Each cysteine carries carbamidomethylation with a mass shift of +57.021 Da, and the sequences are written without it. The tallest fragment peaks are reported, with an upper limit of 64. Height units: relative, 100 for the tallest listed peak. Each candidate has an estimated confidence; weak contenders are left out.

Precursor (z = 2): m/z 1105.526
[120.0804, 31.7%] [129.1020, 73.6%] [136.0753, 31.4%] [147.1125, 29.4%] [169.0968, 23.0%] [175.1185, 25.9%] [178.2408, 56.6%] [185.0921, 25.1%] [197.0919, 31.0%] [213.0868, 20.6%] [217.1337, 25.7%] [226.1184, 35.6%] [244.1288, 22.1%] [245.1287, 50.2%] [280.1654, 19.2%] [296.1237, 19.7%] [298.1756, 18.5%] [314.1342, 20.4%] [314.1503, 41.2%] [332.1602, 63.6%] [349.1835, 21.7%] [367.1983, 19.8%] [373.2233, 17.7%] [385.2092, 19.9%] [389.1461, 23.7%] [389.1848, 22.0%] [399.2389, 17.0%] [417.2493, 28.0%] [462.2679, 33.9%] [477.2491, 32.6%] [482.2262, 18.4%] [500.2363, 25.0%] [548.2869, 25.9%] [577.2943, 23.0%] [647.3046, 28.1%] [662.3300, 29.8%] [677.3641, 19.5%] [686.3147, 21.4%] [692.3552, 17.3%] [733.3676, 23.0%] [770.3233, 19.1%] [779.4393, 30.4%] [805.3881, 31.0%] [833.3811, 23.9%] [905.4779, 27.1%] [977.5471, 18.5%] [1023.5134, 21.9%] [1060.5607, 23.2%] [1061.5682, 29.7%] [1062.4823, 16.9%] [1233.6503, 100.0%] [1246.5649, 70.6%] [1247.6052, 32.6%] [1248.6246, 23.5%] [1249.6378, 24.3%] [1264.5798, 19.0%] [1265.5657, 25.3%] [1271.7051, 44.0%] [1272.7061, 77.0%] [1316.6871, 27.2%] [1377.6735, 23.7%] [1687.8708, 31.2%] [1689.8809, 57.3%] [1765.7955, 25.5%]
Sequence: FPSISDWIW[+15.9949]SNQANAAQMK [90%]
Chemical formula: C99H144N26O30S | Monoisotopic mass: 2209.0262 Da | Backbone bonds with an ion: 11 of 18 | Measured neutral mass: 2209.037 Da
Fragment assignments:
120.0804: F immonium
129.1020: y1-H2O
147.1125: y1
217.1337: a2
245.1287: b2
280.1654: internal-PSI-H2O
298.1756: internal-PSI
314.1503: b3-H2O
332.1602: b3
385.2092: internal-PSIS
389.1461: internal-SDW
389.1848: y3-NH3
477.2491: y4
500.2363: internal-PSISD
548.2869: y5
647.3046: b6
662.3300: y6
686.3147: internal-PSISDW
733.3676: y7
805.3881: a7
833.3811: b7
1246.5649: y11-H2O
1264.5798: y11
1765.7955: y15

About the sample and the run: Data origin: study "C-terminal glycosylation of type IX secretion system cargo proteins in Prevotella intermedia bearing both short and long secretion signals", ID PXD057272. In terms of species, the sample is from Prevotella intermedia ATCC 25611 = DSM 20706. The protease used was trypsin. Measurements were performed with Orbitrap Fusion Lumos as the instrument.